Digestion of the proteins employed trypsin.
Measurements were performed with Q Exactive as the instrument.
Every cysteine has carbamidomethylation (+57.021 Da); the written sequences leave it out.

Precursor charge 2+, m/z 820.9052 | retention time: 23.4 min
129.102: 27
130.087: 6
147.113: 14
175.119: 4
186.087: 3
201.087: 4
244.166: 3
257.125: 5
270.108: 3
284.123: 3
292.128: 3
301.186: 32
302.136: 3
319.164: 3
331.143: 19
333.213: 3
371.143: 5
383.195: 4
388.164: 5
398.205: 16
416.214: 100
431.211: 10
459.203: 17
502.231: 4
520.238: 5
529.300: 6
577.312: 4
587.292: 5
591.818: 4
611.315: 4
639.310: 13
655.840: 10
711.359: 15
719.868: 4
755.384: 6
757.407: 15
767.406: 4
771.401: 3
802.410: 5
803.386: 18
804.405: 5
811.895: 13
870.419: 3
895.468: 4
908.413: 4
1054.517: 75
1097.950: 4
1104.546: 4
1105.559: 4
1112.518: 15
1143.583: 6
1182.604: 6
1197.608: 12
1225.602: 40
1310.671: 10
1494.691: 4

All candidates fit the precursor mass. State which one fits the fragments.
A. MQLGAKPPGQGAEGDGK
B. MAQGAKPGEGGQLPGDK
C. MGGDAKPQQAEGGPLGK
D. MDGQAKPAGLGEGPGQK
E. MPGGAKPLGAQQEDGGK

It's B: MAQGAKPGEGGQLPGDK. Matches among the b and y ions: 4 for A, 20 for B, 3 for C, 3 for D and 3 for E.

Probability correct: 0.99
Fragment ions: y1-H2O (129.102), y1-NH3 (130.087), y1 (147.113), int(QG) (186.087), int(AQG) (257.125), int(PGD) (270.108), int(PGE) (284.123), y3-NH3 (302.136), y3 (319.164), b3 (331.143), b4-NH3 (371.143), int(LPGD) (383.195), b4 (388.164), y4-H2O (398.205), y4 (416.214), b5 (459.203), y5 (529.300), b6 (587.292), y12++ (591.818), y14++ (655.840), y15-NH3++ (711.359), y15++ (719.868), y16++ (755.384), y8 (771.401), precursor-H2O++ (811.895), b9 (870.419), y11 (1054.517), b12 (1112.518), y12 (1182.604), a13 (1197.608), b13 (1225.602), y14 (1310.671), b16 (1494.691)